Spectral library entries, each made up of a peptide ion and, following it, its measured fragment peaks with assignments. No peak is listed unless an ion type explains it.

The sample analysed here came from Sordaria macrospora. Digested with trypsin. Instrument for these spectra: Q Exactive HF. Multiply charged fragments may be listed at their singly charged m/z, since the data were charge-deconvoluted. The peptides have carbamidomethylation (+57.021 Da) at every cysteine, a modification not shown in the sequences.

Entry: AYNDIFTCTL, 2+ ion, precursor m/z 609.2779
86.097	999	imm(L/I)
120.081	475	imm(F)
132.102	247	y1+
133.043	176	imm(C(cam))
136.076	792	imm(Y)
201.124	94	internal-DI-CO
207.113	676	a2+
215.140	232	y2-H2O+
229.119	85	internal-DI
230.078	153	internal-ND
233.148	271	y2+
234.091	122	internal-TC-CO
235.108	271	b2+
249.125	91	internal-FT
262.086	381	internal-TC
278.114	87	internal-YN
343.162	233	internal-NDI
349.151	63	b3+
375.169	74	y3-H2O+
464.178	319	b4+
549.269	92	a5+
577.266	95	b5+
Estimated probability: 99%

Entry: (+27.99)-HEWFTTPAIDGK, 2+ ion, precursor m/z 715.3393
110.072	283	imm(H)
120.081	737	imm(F)
129.103	444	y1-H2O+
130.087	122	y1-NH3+
147.113	229	y1+
159.091	118	imm(W)
166.062	550	b1+
187.108	153	y2-NH3+
204.135	304	y2+
267.110	291	a2+
277.093	115	b2-H2O+
295.104	999	b2+
319.162	293	y3+
397.208	199	internal-PAID
432.247	112	y4+
453.189	159	a3+
481.183	325	b3+
600.340	437	y6+
628.251	189	b4+
701.383	162	y7+
802.438	170	y8+
949.499	256	y9+
1135.584	194	y10+
Estimated probability: 90%